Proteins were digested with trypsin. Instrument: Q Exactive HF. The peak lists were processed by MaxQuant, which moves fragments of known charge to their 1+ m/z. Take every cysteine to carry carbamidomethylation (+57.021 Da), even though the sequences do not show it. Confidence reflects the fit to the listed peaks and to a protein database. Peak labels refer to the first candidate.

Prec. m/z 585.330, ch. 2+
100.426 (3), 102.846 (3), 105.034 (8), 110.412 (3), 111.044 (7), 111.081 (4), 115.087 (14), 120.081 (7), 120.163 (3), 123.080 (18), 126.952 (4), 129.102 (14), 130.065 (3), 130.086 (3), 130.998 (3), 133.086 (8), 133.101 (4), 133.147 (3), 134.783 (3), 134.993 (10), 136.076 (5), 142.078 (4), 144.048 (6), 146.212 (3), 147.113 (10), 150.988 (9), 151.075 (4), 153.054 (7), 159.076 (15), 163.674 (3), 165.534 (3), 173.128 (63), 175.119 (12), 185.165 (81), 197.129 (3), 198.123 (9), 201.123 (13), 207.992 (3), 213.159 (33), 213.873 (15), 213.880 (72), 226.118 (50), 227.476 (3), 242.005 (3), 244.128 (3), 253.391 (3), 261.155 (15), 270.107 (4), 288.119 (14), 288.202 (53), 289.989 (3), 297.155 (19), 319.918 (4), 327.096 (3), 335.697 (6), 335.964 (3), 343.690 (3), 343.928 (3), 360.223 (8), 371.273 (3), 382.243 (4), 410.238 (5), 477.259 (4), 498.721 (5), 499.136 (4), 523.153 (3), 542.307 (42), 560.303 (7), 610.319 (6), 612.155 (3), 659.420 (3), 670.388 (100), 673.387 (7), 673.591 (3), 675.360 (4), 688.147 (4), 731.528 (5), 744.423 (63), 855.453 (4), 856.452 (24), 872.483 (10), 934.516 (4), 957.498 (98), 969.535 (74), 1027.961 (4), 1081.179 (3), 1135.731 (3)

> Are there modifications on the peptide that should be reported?
None to report.

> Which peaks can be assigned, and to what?
147.113 [y1+]; 261.155 [y2+]; 360.223 [y3+]; 560.303 [y5+]; 673.387 [y6+]; 744.423 [y7+]; 872.483 [y8+]; 969.535 [y9+]; 201.123 [b2+]; 129.102 [y1-H2O+]; 130.086 [y1-NH3+]; 244.128 [y2-NH3+]; 855.453 [y8-NH3+]; 173.128 [a2+]; 297.155 [int PQA]; 410.238 [int IPQA]; 610.319 [int PQAIAE]

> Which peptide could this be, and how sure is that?
SIPQAIAEVNK, 0.99

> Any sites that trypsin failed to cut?
No site was missed.

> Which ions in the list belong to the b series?
b2.